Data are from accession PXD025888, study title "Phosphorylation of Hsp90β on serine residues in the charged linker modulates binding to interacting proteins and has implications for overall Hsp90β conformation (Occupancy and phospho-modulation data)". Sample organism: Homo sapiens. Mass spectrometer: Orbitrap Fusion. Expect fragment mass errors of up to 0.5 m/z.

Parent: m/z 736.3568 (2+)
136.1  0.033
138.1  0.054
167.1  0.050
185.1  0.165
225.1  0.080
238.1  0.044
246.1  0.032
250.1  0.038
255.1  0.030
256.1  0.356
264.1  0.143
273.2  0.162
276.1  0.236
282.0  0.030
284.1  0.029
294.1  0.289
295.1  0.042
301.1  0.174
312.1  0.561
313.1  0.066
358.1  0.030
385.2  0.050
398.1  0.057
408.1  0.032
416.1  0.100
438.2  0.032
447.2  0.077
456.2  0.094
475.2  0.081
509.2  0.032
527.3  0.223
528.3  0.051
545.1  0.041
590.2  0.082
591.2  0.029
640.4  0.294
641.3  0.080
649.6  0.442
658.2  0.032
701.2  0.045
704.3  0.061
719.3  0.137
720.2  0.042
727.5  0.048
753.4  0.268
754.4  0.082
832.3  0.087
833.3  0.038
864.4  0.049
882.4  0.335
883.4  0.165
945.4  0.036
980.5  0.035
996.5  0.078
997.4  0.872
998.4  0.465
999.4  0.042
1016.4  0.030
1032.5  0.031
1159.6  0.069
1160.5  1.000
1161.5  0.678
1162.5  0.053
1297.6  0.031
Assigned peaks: 185.1 is y1, 256.1 is y2, 385.2 is y3, 456.2 is y4, 527.3 is y5, 640.4 is y6, 753.4 is y7, 882.4 is y8, 997.4 is y9, 1160.5 is y10, 1297.6 is y11, 649.6 is y11^2, 312.1 is b3, 475.2 is b4, 590.2 is b5, 719.3 is b6, 832.3 is b7, 945.4 is b8, 1016.4 is b9, 167.1 is y1-H2O, 238.1 is y2-H2O, 438.2 is y4-H2O, 864.4 is y8-H2O, 980.5 is y9-NH3, 294.1 is b3-H2O, 701.2 is b6-H2O, 284.1 is a3, 447.2 is a4, 727.5 is precursor-H2O^2, 136.1 is immonium Y, 528.3 is y5 M+1, 591.2 is b5 M+1, 641.3 is y6 M+1, 720.2 is b6 M+1, 754.4 is y7 M+1, 833.3 is b7 M+1, 883.4 is y8 M+1, 998.4 is y9 M+1, 1161.5 is y10 M+1
Best candidate: SSHYDELLAAEAR(+10.01)
Match confidence: 99%
PTMs: a heavy SILAC label on R13 | Elemental formula: C56[13C]6H96N14[15N]4O23 | Mass error: +0.8 ppm | Source protein: Staphylococcal nuclease domain-containing protein 1 (SND1, Q7KZF4) | Protein positions: 473-485 | Order not shown by the fragments: none